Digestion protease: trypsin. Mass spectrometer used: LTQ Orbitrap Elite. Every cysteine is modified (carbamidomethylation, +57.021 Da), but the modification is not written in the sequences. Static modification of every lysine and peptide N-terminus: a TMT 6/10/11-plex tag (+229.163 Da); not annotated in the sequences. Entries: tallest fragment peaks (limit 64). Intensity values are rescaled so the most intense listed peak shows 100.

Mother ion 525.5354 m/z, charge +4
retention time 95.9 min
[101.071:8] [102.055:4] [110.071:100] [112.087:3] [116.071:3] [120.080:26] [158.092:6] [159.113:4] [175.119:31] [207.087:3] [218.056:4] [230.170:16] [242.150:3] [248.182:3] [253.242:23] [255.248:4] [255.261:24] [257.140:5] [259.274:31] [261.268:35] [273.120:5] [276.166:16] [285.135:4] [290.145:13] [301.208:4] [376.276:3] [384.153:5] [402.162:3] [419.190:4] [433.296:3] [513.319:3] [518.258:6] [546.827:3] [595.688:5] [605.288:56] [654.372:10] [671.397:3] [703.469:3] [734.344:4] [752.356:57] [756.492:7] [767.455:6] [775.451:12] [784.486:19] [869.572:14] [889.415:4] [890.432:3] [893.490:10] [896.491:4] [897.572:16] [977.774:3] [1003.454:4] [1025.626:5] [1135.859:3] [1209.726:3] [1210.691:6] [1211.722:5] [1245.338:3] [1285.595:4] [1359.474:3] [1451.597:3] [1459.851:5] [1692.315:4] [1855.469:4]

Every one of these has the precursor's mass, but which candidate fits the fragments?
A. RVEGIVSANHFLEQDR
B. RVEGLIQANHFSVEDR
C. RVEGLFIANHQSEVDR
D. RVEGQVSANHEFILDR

B

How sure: confident
What each peak is:
m/z 175.12: y1
m/z 290.15: y2
m/z 419.19: y3
m/z 518.26: y4
m/z 605.29: y5
m/z 752.36: y6
m/z 889.42: y7
m/z 1003.45: y8
m/z 671.40: b4
m/z 784.49: b5
m/z 897.57: b6
m/z 1025.63: b7
m/z 513.32: b7^2
m/z 158.09: y1-NH3
m/z 273.12: y2-NH3
m/z 402.16: y3-NH3
m/z 734.34: y6-H2O
m/z 654.37: b4-NH3
m/z 767.46: b5-NH3
m/z 896.49: b14-H2O^2
m/z 756.49: a5
m/z 869.57: a6
m/z 242.15: int. IQ
m/z 257.14: int. HF-CO
m/z 285.14: int. HF
m/z 101.07: imm. Q
m/z 102.06: imm. E
m/z 110.07: imm. H
m/z 112.09: imm. R-NH3
m/z 120.08: imm. F
m/z 230.17: tag ion